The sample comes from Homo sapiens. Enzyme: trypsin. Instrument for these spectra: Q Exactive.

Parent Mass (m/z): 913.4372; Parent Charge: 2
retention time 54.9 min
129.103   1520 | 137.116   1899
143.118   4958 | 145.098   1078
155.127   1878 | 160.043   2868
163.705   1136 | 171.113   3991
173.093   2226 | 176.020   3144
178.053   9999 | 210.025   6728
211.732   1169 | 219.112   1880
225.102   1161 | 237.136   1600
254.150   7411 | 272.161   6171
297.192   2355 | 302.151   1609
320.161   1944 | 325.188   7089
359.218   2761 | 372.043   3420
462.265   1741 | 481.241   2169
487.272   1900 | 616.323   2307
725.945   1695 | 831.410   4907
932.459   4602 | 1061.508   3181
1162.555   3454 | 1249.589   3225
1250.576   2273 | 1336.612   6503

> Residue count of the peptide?
Residues: 18.

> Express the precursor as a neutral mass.
A neutral mass of 1824.860 Da follows from (m/z − 1.00728) × 2.

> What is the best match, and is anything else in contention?
AVTAFSSTETGSAEQGFK[Label:13C(6)15N(2)]
How sure: 99%

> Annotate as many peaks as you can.
b3-H2O (254.150), b4-H2O (325.188), y13 (1336.612), b3 (272.161), a2 (143.118), y8 (831.410), y9 (932.459), b2 (171.113), y11 (1162.555), y12 (1249.589), y10 (1061.508), y3 (359.218), y5 (616.323), int(TA) (173.093), int(TAF) (320.161), y4 (487.272), y1-H2O (137.116), int(AF) (219.112), y1 (155.127), int(TAF-H2O) (302.151), int(TA-CO) (145.098)